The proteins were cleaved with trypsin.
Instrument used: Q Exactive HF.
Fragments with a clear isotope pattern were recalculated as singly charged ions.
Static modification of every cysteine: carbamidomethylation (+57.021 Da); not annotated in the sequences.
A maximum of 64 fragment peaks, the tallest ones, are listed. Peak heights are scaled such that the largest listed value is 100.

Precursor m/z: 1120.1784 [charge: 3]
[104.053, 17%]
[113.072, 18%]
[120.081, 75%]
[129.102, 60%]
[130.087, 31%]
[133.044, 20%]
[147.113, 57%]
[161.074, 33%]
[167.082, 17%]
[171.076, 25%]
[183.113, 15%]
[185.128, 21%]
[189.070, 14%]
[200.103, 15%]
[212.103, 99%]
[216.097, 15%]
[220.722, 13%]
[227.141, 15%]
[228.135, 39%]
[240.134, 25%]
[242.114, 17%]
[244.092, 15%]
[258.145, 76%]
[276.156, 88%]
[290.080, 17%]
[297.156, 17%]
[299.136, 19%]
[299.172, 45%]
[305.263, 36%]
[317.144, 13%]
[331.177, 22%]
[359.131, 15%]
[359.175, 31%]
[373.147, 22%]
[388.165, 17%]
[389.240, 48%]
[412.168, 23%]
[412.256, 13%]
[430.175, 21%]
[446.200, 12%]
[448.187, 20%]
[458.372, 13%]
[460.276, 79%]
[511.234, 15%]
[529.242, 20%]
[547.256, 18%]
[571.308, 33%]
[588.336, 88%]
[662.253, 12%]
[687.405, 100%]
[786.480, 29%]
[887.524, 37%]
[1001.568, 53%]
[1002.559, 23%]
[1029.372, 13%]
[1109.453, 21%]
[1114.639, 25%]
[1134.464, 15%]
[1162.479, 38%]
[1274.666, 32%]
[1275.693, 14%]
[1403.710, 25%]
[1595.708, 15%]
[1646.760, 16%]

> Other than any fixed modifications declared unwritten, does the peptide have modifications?
None to report.

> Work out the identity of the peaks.
147.113: y1 +K; 276.156: y2 +E; 389.240: y3 +I; 460.276: y4 +A; 588.336: y5 +Q; 687.405: y6 +V; 786.480: y7 +V; 887.524: y8 +T; 1001.568: y9 +N; 1114.639: y10 +L; 1274.666: y11 +C; 1403.710: y12 +E; 189.070: b2 +GM; 448.187: b5 +STA; 547.256: b6 +V; 1109.453: b12; 129.102: y1-H2O; 130.087: y1-NH3; 258.145: y2-H2O; 571.308: y5-NH3; 430.175: b5-H2O; 529.242: b6-H2O; 1162.479: b13-H2O; 161.074: a2; 185.128: int(AI); 200.103: int(QA); 212.103: int(PN); 216.097: int(NT); 228.135: int(LN); 244.092: int(NE); 290.080: int(EC); 299.172: int(VQA); 359.175: int(PNF); 388.165: int(CLN); 412.256: int(VQAI); 104.053: imm M; 120.081: imm F; 133.044: imm C(cam)

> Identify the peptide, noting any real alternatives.
GMSTAVGDEGGFAPNFSSNEECLNTVVQAIEK, 0.99